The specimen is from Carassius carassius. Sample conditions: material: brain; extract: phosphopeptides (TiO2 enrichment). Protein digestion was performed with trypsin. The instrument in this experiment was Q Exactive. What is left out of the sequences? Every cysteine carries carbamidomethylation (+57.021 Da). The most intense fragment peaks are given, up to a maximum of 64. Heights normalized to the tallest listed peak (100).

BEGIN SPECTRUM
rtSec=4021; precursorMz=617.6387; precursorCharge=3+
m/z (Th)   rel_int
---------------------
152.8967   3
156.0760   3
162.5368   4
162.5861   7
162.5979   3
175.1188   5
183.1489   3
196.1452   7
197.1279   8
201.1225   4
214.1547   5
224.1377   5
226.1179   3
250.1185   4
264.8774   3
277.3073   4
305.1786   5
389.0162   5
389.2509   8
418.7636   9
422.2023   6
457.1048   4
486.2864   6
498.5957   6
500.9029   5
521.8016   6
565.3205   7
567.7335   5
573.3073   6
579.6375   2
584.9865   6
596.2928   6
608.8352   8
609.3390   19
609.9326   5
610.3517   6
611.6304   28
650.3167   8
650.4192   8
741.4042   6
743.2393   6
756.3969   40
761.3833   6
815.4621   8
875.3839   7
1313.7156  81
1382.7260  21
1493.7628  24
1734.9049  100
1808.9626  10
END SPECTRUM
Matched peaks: 175.1188: y1; 214.1547: a2; 224.1377: b2-18; 389.2509: y3; 486.2864: y8^2; 521.8016: y9^2; 565.3205: y10^2; 608.8352: y11^2; 611.6304: precursor-18^3; 756.3969: y14-98^2; 815.4621: y7; 1313.7156: y12; 1382.7260: y13-98
Top candidate: QLES[+79.9663]PSSARPLTDTLR
Estimated probability: 0.99
Modified residues: phosphorylation on S4; Backbone bonds with an ion: 8 of 15; Neutral mass: 1849.894 Da